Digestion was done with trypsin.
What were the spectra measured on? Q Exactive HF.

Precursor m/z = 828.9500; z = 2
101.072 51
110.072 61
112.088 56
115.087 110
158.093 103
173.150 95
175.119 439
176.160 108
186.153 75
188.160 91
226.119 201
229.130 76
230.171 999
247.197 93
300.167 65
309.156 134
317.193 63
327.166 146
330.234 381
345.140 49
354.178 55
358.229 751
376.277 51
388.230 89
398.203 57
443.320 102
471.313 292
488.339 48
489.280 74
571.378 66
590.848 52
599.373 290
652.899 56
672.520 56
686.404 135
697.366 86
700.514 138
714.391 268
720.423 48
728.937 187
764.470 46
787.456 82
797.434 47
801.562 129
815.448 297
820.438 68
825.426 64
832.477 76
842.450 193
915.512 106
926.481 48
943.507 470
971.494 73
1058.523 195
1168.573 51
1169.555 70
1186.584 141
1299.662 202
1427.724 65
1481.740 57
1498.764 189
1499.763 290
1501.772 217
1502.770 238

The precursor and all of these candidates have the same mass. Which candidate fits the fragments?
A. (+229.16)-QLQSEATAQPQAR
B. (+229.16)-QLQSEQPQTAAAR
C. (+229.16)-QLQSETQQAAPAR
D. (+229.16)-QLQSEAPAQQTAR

Final answer: B, (+229.16)-QLQSEQPQTAAAR. Matching the b and y ions to the spectrum gives 11 for A, 16 for B, 11 for C and 11 for D.

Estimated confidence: 99%
Identified fragments: 230.171 = whole tag; 358.229 = b(1); 943.507 = b(6); 175.119 = y(1); 330.234 = a(1); 815.448 = b(5); 471.313 = b(2); 599.373 = b(3); 714.391 = y(7); 1299.662 = y(12); 226.119 = internal QP; 1058.523 = y(10); 842.450 = y(8); 327.166 = internal PQT; 1186.584 = y(11); 686.404 = b(4); 309.156 = internal PQT-H2O; 915.512 = a(6); 158.093 = y(1)-NH3; 443.320 = a(2); 388.230 = y(4); 697.366 = y(7)-NH3; 787.456 = a(5); 229.130 = y(2)-NH3; 489.280 = y(5); 971.494 = y(9); 1169.555 = y(11)-NH3; 820.438 = parent-NH3++; 571.378 = a(3); 300.167 = y(3)-NH3; 825.426 = y(8)-NH3; 317.193 = y(3); 398.203 = internal PQTA; 112.088 = R-NH3 immonium; 354.178 = internal QPQ; 1168.573 = y(11)-H2O; 101.072 = Q immonium; 345.140 = internal QSE; 926.481 = b(6)-NH3; 797.434 = b(5)-H2O